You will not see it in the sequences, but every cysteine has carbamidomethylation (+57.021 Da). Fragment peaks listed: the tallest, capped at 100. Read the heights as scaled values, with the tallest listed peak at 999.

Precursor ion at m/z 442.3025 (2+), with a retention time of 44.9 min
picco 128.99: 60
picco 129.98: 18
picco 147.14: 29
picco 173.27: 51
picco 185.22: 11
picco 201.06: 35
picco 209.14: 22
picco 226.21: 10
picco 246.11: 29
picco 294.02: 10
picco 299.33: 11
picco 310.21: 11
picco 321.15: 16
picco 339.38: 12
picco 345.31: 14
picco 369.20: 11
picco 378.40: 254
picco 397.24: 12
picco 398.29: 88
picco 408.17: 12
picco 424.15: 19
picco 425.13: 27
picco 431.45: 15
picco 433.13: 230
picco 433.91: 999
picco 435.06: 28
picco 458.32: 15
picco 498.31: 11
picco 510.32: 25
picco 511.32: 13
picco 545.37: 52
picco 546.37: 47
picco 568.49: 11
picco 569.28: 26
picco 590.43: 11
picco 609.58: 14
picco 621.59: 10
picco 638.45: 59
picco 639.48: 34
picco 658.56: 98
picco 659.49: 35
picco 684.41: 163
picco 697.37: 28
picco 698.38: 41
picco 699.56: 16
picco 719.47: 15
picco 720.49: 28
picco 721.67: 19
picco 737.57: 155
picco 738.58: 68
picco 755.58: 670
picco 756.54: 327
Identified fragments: 147.14 is y1 +K, 246.11 is y2 +V, 545.37 is y5 +SLV, 658.56 is y6 +L, 755.58 is y7 +P, 378.40 is y7²⁺, 638.45 is b6, 737.57 is b7 +V, 128.99 is y1-H2O, 209.14 is b2-NH3, 720.49 is b7-NH3, 398.29 is a4, 433.13 is p-H2O²⁺, 659.49 is y6+i, 756.54 is y7+i
Peptide matches:
- KPLSLVVK (confidence 99%)
Monoisotopic mass: 882.5902 Da; Explained intensity: 53%; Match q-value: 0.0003; Source protein: serine-type D-Ala-D-Ala carboxypeptidase (HNR31_003774, A0A7V9ZA98); Location: 344-351; Organism: Thermaerobacillus caldiproteolyticus; Neutral mass: 882.590 Da

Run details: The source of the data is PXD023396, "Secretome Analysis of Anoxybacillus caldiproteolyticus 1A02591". Derived from Thermaerobacillus caldiproteolyticus. The peptides come from proteins digested with trypsin. Which instrument and fragmentation? LTQ Orbitrap Elite and CID. Fragment masses are of low resolution, good to about 0.5 m/z.